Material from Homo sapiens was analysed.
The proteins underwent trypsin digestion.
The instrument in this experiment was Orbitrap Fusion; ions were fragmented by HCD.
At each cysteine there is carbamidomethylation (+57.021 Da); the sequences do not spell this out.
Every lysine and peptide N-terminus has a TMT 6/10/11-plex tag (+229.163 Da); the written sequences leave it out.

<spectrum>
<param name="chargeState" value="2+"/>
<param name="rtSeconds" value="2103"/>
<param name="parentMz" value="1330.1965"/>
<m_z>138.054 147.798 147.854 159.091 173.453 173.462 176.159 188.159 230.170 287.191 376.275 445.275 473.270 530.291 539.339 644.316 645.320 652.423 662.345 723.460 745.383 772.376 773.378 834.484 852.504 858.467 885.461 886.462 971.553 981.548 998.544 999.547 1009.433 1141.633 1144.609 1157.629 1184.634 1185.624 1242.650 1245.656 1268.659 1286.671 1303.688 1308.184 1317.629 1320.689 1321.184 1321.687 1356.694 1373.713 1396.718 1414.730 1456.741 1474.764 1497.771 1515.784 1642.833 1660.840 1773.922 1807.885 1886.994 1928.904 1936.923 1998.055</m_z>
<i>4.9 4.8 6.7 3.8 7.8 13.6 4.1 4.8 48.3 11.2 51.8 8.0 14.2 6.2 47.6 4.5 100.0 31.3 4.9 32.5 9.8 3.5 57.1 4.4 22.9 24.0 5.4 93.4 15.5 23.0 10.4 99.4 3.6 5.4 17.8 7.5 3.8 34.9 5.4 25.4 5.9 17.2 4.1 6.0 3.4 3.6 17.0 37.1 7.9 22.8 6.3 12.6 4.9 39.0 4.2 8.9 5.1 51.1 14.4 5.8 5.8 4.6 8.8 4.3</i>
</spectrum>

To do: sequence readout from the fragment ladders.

Precursor at m/z 1330.1965 and 2+, hence neutral mass 2658.378 Da.

y-ion series, C-terminus onward, starting at 19.018 (water plus a proton):
y1 376.275: +357.257 = K(+229.16)
y2 539.339: +163.064 = Y
y3 652.423: +113.084 = L/I
y4 723.460: +71.037 = A
y5 852.504: +129.044 = E
y6 981.548: +129.044 = E
y7 1144.609: +163.061 = Y
y8 1245.656: +101.047 = T
y9 1373.713: +128.057 = Q
y10 1474.764: +101.051 = T
y11 1660.840: +186.076 = W
y12 1773.922: +113.082 = L/I
y13 1886.994: +113.072 = L/I
The gap from the last y ion to the whole peptide (MH+) is 772.39, which corresponds to residues left unassigned

From a start of one proton (1.007), the b ions read from the N-terminal end:
b1 287.191: +286.184 = G with the terminal +229.16
b2 473.270: +186.079 = W
b3 530.291: +57.021 = G
b4 645.320: +115.029 = D
b5 773.378: +128.058 = Q
b6 886.462: +113.084 = L/I
b7 999.547: +113.085 = L/I
b8 1185.624: +186.077 = W
b9 1286.671: +101.047 = T
b10 1414.730: +128.059 = Q
b11 1515.784: +101.054 = T
b13 1807.885: +292.101 = a gap, perhaps E + Y
b14 1936.923: +129.038 = E

Spectrum assigned to GWGDQLIWTQTYEEALYK (calc. 2658.374 Da). Note that the steps do not separate L from I.

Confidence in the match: almost certain
Annotation: 159.091 is imm. W, 230.170 is cleaved tag, 287.191 is b_1, 376.275 is y_1, 445.275 is a_2, 473.270 is b_2, 530.291 is b_3, 539.339 is y_2, 645.320 is b_4, 652.423 is y_3, 723.460 is y_4, 745.383 is a_5, 773.378 is b_5, 834.484 is y_5-H2O, 852.504 is y_5, 858.467 is a_6, 886.462 is b_6, 971.553 is a_7, 981.548 is y_6, 999.547 is b_7, 1144.609 is y_7, 1157.629 is a_8, 1185.624 is b_8, 1245.656 is y_8, 1268.659 is b_9-H2O, 1286.671 is b_9, 1321.184 is precursor-H2O^2, 1321.687 is precursor-NH3^2, 1356.694 is y_9-NH3, 1373.713 is y_9, 1396.718 is b_10-H2O, 1414.730 is b_10, 1456.741 is y_10-H2O, 1474.764 is y_10, 1497.771 is b_11-H2O, 1515.784 is b_11, 1642.833 is y_11-H2O, 1660.840 is y_11, 1773.922 is y_12, 1807.885 is b_13, 1886.994 is y_13, 1936.923 is b_14, 1998.055 is y_14-NH3